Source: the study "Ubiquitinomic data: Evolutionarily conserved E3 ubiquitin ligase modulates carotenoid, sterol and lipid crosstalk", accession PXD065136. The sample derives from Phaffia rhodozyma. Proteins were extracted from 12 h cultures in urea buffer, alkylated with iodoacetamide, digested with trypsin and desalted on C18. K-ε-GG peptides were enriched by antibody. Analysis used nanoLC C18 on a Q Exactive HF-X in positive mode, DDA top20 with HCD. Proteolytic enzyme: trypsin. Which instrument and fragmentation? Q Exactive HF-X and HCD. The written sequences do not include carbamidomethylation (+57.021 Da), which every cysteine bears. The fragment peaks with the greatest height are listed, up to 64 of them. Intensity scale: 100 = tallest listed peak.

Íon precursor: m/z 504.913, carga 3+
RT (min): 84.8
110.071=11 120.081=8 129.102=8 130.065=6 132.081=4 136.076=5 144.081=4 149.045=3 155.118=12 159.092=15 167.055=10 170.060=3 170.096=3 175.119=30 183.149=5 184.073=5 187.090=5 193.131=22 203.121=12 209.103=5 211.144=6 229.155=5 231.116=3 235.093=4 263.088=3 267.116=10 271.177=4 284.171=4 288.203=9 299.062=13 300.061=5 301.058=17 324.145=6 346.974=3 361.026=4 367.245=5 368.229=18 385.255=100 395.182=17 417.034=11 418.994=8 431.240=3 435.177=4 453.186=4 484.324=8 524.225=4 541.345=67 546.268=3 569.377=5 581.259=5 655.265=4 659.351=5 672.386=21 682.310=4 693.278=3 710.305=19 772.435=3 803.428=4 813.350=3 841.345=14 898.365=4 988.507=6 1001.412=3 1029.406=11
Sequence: WAHWEMMGVPLR (near certain)
Modified residues: none
Share of listed intensity explained: 68%
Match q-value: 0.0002
Protein: proline--tRNA ligase (A0A0F7SWX8)
Location: 555-566
Protein's organism: Phaffia rhodozyma
Order not fixed by the main ion series: W1-H3
Matched peaks:
y1	175.119
y2	288.203
y3	385.255
y3²⁺	193.131
y4	484.324
y5	541.345
y5²⁺	271.177
y6	672.386
y7	803.428
b3	395.182
b4	581.259
b5	710.305
b6	841.345
b8	1029.406
y3-H2O	367.245
y3-NH3	368.229
a5	682.310
a6	813.350
a8	1001.412
internal PL-CO	183.149
internal AH	209.103
internal PL	211.144
internal MM-CO	235.093
internal MM	263.088
internal HW	324.145
internal HWE-H2O	435.177
internal HWE	453.186
internal AHWE	524.225
imm. H	110.071
imm. W	159.092